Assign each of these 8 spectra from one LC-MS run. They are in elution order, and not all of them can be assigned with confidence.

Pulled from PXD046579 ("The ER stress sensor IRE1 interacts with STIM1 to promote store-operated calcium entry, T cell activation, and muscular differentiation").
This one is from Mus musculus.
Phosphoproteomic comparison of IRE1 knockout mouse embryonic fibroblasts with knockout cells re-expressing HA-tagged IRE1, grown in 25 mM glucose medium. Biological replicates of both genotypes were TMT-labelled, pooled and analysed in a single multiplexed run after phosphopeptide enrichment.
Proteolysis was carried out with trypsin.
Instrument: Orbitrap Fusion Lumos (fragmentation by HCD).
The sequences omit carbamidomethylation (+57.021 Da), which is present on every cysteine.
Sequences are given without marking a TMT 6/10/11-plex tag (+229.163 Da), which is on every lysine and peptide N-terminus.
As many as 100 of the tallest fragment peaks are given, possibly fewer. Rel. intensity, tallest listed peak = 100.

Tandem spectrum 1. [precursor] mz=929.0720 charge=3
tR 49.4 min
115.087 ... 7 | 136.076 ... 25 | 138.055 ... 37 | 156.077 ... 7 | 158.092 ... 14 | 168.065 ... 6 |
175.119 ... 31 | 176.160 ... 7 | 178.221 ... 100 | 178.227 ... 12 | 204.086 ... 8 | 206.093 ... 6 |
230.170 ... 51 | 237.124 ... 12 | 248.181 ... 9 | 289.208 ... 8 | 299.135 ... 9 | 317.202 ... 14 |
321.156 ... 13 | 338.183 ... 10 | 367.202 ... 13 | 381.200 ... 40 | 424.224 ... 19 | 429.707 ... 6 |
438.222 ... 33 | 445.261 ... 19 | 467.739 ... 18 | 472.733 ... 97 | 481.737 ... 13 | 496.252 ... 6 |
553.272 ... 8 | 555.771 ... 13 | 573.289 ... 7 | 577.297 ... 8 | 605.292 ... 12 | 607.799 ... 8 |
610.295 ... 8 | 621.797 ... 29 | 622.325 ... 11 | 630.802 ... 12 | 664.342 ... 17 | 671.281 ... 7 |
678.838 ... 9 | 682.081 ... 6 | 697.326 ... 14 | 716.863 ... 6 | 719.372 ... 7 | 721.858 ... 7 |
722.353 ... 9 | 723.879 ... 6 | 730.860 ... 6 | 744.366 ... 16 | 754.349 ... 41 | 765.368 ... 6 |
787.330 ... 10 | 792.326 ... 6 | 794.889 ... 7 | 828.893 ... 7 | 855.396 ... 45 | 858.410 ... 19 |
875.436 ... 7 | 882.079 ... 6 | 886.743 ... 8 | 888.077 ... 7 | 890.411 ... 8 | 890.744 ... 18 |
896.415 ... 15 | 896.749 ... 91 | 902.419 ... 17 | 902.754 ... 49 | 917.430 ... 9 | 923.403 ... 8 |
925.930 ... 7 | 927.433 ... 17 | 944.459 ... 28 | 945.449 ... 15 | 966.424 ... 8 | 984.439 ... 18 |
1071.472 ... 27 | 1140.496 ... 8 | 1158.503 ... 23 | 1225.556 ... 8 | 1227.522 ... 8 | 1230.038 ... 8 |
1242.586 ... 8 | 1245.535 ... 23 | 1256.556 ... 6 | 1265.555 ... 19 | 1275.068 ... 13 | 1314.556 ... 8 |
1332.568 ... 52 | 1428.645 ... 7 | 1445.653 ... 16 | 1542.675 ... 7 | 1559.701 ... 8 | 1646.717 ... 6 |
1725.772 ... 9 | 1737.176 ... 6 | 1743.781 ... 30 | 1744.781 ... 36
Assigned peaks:
- Imm-Y, 136.076
- y1-NH3, 158.092
- y1, 175.119
- tag ion, 230.170
- a1, 289.208
- internal-PSN, 299.135
- b1, 317.202
- y2-NH3, 321.156
- y2, 338.183
- b4 2+, 381.200
- b5-NH3 2+, 429.707
- b5 2+, 438.222
- b2, 445.261
- b6-H3PO4 2+, 472.733
- y4, 496.252
- y5, 553.272
- a3, 577.297
- b3, 605.292
- y6, 610.295
- b9-H3PO4 2+, 621.797
- y7, 697.326
- b11-H3PO4 2+, 721.858
- b11-H3PO4 2+ 13C, 722.353
- b4-NH3, 744.366
- y8, 754.349
- b12-H3PO4 2+, 765.368
- y9, 855.396
- b5-NH3, 858.410
- b5, 875.436
- prec-H3PO4 3+, 896.415
- prec-NH3 3+, 923.403
- b6-H3PO4, 944.459
- y10-H2O, 966.424
- y10, 984.439
- y11, 1071.472
- y12-H2O, 1140.496
- y12, 1158.503
- y13-H2O, 1227.522
- b9-H3PO4, 1242.586
- y13, 1245.535
- y14-H2O, 1314.556
- y14, 1332.568
- y15, 1445.653
- y16-NH3, 1542.675
- y16, 1559.701
- y17, 1646.717
- y18-H2O, 1725.772
- y18, 1743.781
- y18 13C, 1744.781
Ranking:
  SQCRNS[+79.9663]PSNLSSSSETGSGGGTYR - 95%
PTMs: phosphorylation on S6 | Explained intensity: 56% | Bond coverage: 22 of 23

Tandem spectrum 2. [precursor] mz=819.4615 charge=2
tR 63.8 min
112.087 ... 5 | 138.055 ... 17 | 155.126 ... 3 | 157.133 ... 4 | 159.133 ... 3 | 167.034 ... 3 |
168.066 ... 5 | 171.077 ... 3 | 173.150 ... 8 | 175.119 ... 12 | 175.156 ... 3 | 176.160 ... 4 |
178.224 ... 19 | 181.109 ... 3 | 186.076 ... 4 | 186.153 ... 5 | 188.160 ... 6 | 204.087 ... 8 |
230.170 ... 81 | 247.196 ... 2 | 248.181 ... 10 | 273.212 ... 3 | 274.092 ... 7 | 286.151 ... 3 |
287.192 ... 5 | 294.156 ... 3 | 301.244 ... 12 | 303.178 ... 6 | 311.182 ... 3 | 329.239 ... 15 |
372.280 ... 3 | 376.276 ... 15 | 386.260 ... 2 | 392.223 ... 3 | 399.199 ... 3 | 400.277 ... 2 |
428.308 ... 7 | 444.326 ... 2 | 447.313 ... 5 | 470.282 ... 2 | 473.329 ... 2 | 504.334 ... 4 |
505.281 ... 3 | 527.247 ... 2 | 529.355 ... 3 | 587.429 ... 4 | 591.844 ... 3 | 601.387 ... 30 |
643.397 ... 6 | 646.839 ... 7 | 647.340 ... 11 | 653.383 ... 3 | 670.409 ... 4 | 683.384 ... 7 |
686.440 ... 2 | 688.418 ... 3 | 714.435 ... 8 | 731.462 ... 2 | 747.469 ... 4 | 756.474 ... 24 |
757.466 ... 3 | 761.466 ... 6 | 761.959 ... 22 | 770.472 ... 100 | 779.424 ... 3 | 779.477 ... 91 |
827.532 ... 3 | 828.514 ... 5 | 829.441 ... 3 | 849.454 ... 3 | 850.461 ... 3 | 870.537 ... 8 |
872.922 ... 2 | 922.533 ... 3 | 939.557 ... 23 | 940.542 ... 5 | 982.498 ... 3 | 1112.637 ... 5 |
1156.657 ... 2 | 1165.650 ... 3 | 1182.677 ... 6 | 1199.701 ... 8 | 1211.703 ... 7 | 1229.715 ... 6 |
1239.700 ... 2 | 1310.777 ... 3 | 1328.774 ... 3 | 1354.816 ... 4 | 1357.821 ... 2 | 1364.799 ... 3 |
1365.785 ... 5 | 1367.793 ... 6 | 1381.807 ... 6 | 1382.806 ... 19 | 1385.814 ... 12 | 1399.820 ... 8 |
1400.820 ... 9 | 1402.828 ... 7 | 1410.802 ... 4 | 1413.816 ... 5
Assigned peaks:
- Imm-R-NH3, 112.087
- tag ion, 230.170
- a1, 301.244
- b1, 329.239
- y1, 376.276
- b2, 428.308
- y2, 447.313
- b7-H3PO4 2+, 470.282
- y3, 504.334
- b3, 529.355
- y4, 601.387
- b4, 643.397
- y5-H3PO4, 670.409
- a5, 686.440
- b5, 714.435
- prec-H3PO4 2+, 770.472
- b6, 870.537
- b7-H3PO4, 939.557
- y9-H3PO4, 1112.637
- y10-H3PO4, 1211.703
Ranking:
  VVTNARS[+79.9663]PGAK - 99%
PTMs: phosphorylation on S7 | Explained intensity: 39% | Bond coverage: 10 of 10

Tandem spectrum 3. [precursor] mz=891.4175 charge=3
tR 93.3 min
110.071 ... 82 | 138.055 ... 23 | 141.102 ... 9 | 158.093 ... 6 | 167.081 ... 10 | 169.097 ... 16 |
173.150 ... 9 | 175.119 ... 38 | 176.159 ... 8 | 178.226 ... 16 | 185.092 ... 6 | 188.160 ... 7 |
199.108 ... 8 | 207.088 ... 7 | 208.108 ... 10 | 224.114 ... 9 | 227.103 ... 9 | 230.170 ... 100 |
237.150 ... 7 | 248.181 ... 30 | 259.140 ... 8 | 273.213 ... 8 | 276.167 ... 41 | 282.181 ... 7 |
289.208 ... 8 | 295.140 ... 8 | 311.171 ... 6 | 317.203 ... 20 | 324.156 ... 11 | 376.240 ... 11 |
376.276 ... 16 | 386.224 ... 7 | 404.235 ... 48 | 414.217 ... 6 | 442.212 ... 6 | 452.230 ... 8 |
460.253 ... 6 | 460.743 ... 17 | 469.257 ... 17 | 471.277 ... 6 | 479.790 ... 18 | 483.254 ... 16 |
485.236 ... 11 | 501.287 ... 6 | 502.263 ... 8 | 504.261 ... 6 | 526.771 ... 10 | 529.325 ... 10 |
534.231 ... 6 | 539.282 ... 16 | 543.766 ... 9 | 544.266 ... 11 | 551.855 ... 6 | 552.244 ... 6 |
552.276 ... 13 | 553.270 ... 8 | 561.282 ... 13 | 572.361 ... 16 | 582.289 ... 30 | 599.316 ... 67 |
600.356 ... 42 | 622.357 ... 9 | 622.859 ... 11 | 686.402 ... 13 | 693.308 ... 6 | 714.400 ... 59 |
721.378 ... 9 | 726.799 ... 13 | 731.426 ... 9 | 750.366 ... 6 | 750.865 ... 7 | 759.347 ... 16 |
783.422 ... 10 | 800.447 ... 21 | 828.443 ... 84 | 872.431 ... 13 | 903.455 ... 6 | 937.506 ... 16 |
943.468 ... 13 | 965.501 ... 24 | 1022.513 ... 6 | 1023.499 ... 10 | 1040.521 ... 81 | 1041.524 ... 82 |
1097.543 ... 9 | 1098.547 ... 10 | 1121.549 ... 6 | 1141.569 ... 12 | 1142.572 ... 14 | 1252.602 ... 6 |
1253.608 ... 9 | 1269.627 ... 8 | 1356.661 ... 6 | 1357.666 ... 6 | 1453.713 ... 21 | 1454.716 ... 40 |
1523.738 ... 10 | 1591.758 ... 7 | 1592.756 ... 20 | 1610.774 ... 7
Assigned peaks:
- Imm-H, 110.071
- internal-PA-CO, 141.102
- y1-NH3, 158.093
- internal-SP-H2O, 167.081
- internal-PA, 169.097
- y1, 175.119
- internal-SP, 185.092
- internal-TP, 199.108
- internal-PE, 227.103
- tag ion, 230.170
- y2-NH3, 259.140
- y2, 276.167
- internal-PAL, 282.181
- a1, 289.208
- internal-PVN, 311.171
- b1, 317.203
- internal-PPE, 324.156
- a2, 376.240
- b2-H2O, 386.224
- b2, 404.235
- internal-PALC, 442.212
- b7 2+, 483.254
- y4-NH3, 485.236
- b3, 501.287
- y4, 502.263
- b8 2+, 526.771
- b9-H3PO4 2+, 561.282
- a4, 572.361
- y5-NH3, 582.289
- y5, 599.316
- b4, 600.356
- a5, 686.402
- b11-H2O 2+, 693.308
- b5, 714.400
- y6, 759.347
- a6, 800.447
- b6, 828.443
- y7, 872.431
- a7, 937.506
- y8, 943.468
- b7, 965.501
- y9-H2O, 1022.513
- y9-NH3, 1023.499
- y9, 1040.521
- y9 13C, 1041.524
- b9-H3PO4, 1121.549
- y10, 1141.569
- y10 13C, 1142.572
- y11-NH3, 1252.602
- y11-NH3 13C, 1253.608
- y11, 1269.627
- y12, 1356.661
- y12 13C, 1357.666
- y13, 1453.713
Ranking:
  SSPVNNHSS[+79.9663]PSQTPALCPPETR - 95%
  SSPVNNHS[+79.9663]SPSQTPALCPPETR - 5%
PTMs: phosphorylation on S9 | Explained intensity: 70% | Bond coverage: 20 of 21

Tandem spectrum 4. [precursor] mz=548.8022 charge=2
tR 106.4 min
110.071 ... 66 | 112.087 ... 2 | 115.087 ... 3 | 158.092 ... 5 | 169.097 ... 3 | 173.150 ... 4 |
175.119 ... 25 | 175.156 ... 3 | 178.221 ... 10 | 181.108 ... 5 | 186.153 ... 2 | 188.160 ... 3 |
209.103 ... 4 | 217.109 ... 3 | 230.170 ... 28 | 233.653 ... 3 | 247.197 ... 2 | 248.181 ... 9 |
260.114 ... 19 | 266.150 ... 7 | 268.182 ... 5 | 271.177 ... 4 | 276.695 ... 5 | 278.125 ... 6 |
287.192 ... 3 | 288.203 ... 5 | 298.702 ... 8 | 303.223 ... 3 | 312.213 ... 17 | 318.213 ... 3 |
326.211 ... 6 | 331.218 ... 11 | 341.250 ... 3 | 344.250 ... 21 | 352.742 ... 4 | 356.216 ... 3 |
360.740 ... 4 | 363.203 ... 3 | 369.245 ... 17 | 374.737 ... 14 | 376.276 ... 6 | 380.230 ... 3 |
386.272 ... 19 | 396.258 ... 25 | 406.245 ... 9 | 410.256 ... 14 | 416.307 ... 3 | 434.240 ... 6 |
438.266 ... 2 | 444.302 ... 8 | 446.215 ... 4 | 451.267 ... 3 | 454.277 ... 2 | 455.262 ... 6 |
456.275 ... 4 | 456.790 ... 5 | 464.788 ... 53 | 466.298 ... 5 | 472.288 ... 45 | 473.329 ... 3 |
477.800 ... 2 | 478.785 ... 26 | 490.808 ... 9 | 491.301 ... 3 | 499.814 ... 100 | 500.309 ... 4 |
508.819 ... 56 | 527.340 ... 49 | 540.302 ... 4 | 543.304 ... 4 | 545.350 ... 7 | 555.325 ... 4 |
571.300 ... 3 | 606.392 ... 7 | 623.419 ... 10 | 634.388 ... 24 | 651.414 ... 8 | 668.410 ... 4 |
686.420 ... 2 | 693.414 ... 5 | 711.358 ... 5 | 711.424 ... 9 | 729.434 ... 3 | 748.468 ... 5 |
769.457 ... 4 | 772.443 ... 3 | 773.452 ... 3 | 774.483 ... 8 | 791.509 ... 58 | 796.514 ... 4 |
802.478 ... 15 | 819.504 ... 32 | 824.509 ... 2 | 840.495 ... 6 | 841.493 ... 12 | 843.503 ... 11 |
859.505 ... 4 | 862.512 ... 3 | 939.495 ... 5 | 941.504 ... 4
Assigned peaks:
- Imm-R-NH3, 112.087
- y1-NH3, 158.092
- y1, 175.119
- tag ion, 230.170
- y2-NH3, 271.177
- y2, 288.203
- a1, 303.223
- b1, 331.218
- a2, 416.307
- b2, 444.302
- y4-H2O, 454.277
- y4-NH3, 455.262
- y4, 472.288
- prec-H3PO4 2+, 499.814
- b3-H3PO4, 527.340
- y5-H3PO4, 555.325
- y6-H3PO4, 668.410
- b5-H3PO4, 711.424
- b6-H3PO4, 824.509
Ranking:
  TLT[+79.9663]PSLR - 99%
PTMs: phosphorylation on T3 | Explained intensity: 29% | Bond coverage: 5 of 6

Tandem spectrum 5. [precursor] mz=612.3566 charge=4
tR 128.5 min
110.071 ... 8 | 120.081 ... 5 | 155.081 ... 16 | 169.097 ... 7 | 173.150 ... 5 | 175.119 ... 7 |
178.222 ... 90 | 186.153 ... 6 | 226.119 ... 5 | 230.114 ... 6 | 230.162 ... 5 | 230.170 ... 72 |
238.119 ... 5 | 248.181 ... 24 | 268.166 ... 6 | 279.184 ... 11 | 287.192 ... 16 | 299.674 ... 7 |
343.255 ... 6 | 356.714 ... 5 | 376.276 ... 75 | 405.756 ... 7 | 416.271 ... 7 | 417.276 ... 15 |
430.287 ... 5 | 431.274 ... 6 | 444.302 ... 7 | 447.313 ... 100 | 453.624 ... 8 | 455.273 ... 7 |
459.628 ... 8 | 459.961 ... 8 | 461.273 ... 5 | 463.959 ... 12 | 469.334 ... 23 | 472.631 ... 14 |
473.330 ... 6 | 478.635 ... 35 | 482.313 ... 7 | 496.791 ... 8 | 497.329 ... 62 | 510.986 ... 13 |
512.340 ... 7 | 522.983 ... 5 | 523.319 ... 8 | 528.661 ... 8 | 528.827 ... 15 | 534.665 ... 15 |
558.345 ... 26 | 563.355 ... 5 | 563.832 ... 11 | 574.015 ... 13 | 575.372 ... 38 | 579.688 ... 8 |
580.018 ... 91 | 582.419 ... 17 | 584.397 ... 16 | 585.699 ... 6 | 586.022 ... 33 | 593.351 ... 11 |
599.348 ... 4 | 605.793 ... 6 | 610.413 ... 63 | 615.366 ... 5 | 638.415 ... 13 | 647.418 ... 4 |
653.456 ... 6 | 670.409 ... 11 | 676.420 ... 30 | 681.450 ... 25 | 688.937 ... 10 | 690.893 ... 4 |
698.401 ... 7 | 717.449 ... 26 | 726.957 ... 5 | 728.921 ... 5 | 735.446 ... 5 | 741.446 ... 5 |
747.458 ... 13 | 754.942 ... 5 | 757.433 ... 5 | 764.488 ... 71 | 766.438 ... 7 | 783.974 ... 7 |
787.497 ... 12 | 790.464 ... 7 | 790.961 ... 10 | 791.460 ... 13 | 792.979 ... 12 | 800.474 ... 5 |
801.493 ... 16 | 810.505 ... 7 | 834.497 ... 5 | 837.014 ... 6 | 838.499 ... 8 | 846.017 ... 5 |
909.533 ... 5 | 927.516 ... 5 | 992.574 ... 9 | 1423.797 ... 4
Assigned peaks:
- internal-PG, 155.081
- internal-PA, 169.097
- internal-GPA, 226.119
- internal-TQ, 230.114
- tag ion, 230.170
- b1, 287.192
- y1, 376.276
- y2-NH3, 430.287
- y2, 447.313
- a3, 469.334
- b3, 497.329
- internal-PGK, 512.340
- y3-NH3, 558.345
- y3, 575.372
- a4, 582.419
- b4, 610.413
- b9-H3PO4 2+, 638.415
- a5, 653.456
- internal-PGKTG, 670.409
- y4, 676.420
- b5, 681.450
- b10-H3PO4 2+, 688.937
- b11-H3PO4 2+, 717.449
- b10-H2O 2+, 728.921
- y11-H2O 2+, 735.446
- y5, 747.458
- b11-H2O 2+, 757.433
- b6-H3PO4, 764.488
- b11 2+, 766.438
- y12-H2O 2+, 783.974
- y12 2+, 792.979
- b13-H3PO4 2+, 801.493
- y13-H3PO4 2+, 834.497
- b14-H3PO4 2+, 837.014
- b15-H2O 2+, 927.516
Ranking:
  GPILAT[+79.9663]PGKTGPAATQAK - 90%
  GPILATPGKT[+79.9663]GPAATQAK - 5%
PTMs: phosphorylation on T6 | Explained intensity: 52% | Bond coverage: 11 of 17

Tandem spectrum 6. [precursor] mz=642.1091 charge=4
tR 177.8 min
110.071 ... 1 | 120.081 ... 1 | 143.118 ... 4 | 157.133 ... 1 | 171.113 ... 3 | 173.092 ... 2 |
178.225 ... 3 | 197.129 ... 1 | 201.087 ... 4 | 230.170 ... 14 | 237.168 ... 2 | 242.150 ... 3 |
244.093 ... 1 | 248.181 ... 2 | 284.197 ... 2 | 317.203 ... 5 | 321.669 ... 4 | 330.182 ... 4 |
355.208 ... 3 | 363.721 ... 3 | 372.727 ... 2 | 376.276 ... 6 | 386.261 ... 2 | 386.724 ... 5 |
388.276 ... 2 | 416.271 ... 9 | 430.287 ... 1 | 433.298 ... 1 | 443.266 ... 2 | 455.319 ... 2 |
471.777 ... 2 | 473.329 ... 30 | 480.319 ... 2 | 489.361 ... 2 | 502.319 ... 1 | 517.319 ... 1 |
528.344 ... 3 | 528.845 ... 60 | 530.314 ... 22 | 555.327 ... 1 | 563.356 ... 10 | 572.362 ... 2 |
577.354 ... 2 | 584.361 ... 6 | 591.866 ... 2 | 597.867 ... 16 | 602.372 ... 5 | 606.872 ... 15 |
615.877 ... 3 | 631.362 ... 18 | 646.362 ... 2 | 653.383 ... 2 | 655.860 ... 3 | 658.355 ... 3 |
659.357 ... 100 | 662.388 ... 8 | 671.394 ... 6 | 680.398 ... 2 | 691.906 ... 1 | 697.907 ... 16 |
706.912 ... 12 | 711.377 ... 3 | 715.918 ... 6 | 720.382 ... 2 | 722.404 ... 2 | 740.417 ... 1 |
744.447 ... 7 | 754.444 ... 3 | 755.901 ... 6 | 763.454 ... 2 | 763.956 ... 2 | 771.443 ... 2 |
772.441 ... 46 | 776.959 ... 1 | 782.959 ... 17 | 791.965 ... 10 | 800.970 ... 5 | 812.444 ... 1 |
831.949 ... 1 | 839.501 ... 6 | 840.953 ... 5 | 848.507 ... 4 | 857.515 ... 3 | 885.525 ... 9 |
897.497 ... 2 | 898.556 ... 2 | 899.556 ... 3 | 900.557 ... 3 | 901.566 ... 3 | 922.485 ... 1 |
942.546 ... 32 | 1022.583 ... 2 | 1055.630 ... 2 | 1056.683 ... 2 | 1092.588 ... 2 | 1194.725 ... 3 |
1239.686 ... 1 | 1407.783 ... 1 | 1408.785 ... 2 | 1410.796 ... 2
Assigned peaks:
- internal-LG-CO, 143.118
- internal-LG, 171.113
- internal-AE-CO, 173.092
- internal-AE, 201.087
- tag ion, 230.170
- y2 2+, 237.168
- internal-GLA, 242.150
- internal-NE, 244.093
- internal-ILG, 284.197
- b1, 317.203
- y1, 376.276
- a2, 388.276
- b2, 416.271
- y2-H2O, 455.319
- y2, 473.329
- y4 2+, 480.319
- a3, 502.319
- y5 2+, 528.845
- b3, 530.314
- y6-H3PO4 2+, 563.356
- y3-H2O, 584.361
- y3, 602.372
- y7-H3PO4 2+, 606.872
- a4, 631.362
- y7 2+, 655.860
- b4, 659.357
- y8-H3PO4 2+, 671.394
- y9-H3PO4 2+, 706.912
- y8-H2O 2+, 711.377
- y8 2+, 720.382
- a5, 744.447
- y9 2+, 755.901
- y10-H3PO4 2+, 763.454
- y10-H3PO4 2+ 13C, 763.956
- b5, 772.441
- y11-H3PO4 2+, 791.965
- y10 2+, 812.444
- y11-H2O 2+, 831.949
- y11 2+, 840.953
- y12-H3PO4 2+, 848.507
- b6, 885.525
- y12 2+, 897.497
- b7, 942.546
- b8, 1055.630
- y5, 1056.683
Ranking:
  SVNEILGLAESS[+79.9663]PKEPK - 90%
  SVNEILGLAES[+79.9663]SPKEPK - 10%
PTMs: phosphorylation on S12 | Explained intensity: 73% | Bond coverage: 15 of 16

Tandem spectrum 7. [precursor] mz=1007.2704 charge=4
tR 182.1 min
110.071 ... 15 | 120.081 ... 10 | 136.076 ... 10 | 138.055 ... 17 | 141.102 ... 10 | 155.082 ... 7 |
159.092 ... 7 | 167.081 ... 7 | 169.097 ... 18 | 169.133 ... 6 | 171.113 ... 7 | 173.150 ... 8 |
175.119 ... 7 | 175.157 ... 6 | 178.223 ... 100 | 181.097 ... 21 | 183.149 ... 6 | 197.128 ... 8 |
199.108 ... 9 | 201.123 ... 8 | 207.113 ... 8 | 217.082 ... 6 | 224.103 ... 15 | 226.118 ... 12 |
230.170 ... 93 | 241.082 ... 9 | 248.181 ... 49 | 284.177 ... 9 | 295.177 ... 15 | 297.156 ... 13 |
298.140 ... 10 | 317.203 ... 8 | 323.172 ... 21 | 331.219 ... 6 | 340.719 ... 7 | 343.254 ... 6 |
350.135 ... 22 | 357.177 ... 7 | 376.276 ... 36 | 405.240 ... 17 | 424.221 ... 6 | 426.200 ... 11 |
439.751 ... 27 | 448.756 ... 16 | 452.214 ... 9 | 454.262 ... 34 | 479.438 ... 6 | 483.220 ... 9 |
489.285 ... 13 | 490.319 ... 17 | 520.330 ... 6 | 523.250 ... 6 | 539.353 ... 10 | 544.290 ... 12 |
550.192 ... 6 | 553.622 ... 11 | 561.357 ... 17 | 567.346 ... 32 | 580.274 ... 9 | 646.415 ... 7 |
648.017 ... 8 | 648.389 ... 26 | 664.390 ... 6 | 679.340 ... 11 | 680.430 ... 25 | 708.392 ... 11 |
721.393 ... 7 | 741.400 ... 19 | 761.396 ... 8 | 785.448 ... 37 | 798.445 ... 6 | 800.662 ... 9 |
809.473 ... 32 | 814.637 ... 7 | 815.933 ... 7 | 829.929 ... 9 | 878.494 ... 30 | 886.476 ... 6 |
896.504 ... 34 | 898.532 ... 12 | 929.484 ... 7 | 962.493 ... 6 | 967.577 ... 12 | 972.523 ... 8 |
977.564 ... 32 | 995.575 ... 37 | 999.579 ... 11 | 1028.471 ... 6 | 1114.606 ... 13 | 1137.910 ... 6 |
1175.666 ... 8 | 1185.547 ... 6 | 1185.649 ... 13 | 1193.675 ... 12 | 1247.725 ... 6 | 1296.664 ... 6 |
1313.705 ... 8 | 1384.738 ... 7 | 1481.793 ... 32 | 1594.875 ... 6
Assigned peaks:
- Imm-H, 110.071
- Imm-F, 120.081
- internal-PA-CO, 141.102
- internal-PG, 155.082
- internal-PA, 169.097
- internal-VP-CO, 169.133
- internal-PT-CO, 171.113
- internal-PT-H2O, 181.097
- internal-VP, 197.128
- internal-PT, 199.108
- internal-ES, 217.082
- tag ion, 230.170
- b3 2+, 284.177
- internal-PAQ, 297.156
- b1, 317.203
- b4 2+, 340.719
- internal-SFD, 350.135
- internal-VEAG, 357.177
- y1, 376.276
- b5 2+, 405.240
- b6-H2O 2+, 439.751
- b6 2+, 448.756
- b2, 454.262
- internal-PAQAD, 483.220
- b7-H2O 2+, 489.285
- y2, 490.319
- a3, 539.353
- internal-PGS[+79.9663]VE, 550.192
- y3, 561.357
- b3, 567.346
- y4, 648.389
- b4, 680.430
- y12 2+, 741.400
- y5, 785.448
- b5, 809.473
- b6-H2O, 878.494
- b6, 896.504
- y6, 898.532
- a7, 967.577
- b7-H2O, 977.564
- b7, 995.575
- y7, 999.579
- y8, 1114.606
- b9-H2O, 1175.666
- y9, 1185.649
- b9, 1193.675
- y10, 1313.705
- y11, 1384.738
- y12, 1481.793
- y13, 1594.875
Ranking:
  SHILESVPTLPGS[+79.9663]VEAGVSFDLPAQADTLHSANK - 60%
  SHILESVPTLPGSVEAGVS[+79.9663]FDLPAQADTLHSANK - 35%

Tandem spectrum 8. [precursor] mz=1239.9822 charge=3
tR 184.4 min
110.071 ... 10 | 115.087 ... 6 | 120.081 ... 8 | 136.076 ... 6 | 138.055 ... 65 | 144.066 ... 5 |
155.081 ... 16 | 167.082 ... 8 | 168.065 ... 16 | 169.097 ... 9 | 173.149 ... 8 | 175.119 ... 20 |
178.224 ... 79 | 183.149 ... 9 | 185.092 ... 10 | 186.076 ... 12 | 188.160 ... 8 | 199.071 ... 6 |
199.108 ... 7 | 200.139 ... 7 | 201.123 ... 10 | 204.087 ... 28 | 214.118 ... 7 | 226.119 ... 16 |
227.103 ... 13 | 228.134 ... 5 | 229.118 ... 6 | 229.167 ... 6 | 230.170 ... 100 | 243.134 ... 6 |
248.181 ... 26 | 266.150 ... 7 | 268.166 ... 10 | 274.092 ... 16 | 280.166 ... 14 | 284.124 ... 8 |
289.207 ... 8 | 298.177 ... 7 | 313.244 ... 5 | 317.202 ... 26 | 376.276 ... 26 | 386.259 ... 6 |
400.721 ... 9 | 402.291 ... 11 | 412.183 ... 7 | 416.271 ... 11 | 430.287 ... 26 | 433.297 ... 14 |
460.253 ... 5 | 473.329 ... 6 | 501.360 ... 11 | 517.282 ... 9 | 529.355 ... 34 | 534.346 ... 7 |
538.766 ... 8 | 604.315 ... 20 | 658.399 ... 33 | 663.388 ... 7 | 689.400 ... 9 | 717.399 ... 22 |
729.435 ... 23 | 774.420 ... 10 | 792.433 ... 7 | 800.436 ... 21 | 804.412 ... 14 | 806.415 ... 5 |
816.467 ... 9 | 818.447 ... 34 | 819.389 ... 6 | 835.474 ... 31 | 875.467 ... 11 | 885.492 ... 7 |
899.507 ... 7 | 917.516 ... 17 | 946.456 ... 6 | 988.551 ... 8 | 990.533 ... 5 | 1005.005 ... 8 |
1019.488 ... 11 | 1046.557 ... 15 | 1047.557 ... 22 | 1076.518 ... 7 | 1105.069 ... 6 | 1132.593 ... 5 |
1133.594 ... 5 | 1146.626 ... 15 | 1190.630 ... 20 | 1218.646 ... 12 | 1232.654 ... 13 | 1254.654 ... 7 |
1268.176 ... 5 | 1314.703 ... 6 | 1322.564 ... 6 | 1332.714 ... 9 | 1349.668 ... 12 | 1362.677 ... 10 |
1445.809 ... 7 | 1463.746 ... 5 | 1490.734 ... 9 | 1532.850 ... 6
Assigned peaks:
- tag ion, 230.170
- a1, 289.207
- b1, 317.202
- y1, 376.276
- a2, 402.291
- y2-NH3, 416.271
- b2, 430.287
- y2, 433.297
- a3, 501.360
- b3, 529.355
- y3, 534.346
- b4, 658.399
- y4, 663.388
- b5, 729.435
- y5-H2O, 774.420
- y5, 792.433
- b6, 816.467
- y6-CH4SO, 875.467
- b7-H2O, 885.492
- y7-CH4SO, 988.551
- b8, 990.533
- b9, 1047.557
- b10, 1146.626
- y9-CH4SO, 1190.630
- prec-CH4SO 3+, 1218.646
- b20 2+, 1232.654
- b21 2+, 1268.176
- b12-H2O, 1314.703
- b12, 1332.714
- y11-CH4SO, 1362.677
- b13, 1445.809
- b24 2+, 1463.746
- b14, 1532.850
Ranking:
  SLVEASSSGVSVLSLCEKGDAMIM[+15.9949]EETGK - 55%
  SLVEASSSGVSVLSLCEKGDAM[+15.9949]IMEETGK - 45%